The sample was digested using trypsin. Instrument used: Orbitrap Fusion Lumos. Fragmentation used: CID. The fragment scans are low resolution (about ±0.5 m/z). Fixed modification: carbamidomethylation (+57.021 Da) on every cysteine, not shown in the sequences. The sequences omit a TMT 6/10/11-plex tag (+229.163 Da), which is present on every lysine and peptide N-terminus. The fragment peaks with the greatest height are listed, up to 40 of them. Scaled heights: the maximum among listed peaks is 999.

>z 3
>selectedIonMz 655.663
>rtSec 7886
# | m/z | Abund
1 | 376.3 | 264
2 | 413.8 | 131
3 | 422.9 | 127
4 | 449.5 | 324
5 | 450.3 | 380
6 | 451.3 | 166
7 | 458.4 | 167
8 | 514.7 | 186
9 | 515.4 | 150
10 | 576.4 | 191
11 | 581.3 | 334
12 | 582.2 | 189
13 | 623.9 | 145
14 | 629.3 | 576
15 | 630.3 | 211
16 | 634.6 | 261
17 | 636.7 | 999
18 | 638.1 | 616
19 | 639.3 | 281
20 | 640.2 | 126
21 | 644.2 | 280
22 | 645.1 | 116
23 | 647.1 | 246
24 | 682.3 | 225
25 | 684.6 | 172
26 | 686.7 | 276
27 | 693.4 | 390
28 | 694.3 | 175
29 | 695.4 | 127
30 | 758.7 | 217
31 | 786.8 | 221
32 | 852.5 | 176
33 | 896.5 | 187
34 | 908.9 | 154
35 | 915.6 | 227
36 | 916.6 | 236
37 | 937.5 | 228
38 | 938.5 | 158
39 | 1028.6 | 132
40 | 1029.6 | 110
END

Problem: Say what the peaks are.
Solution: 449.5 b7-H2O++; 450.3 y3; 458.4 b7++; 581.3 y4; 629.3 b4; 630.3 b4 isotope; 636.7 b10++; 758.7 b12++; 915.6 b7; 937.5 y7; 938.5 y7 isotope; 1028.6 b8; 1029.6 b8 isotope

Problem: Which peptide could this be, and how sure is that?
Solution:
  NIGDQSAINELMQM(ox)R (prob. 85%)
  NIGDQSAINELM(ox)QMR (prob. 15%)

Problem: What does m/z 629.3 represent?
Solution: The ion observed at m/z 629.3 is b4. It represents the first 4 residues (NIGD), charge 1+.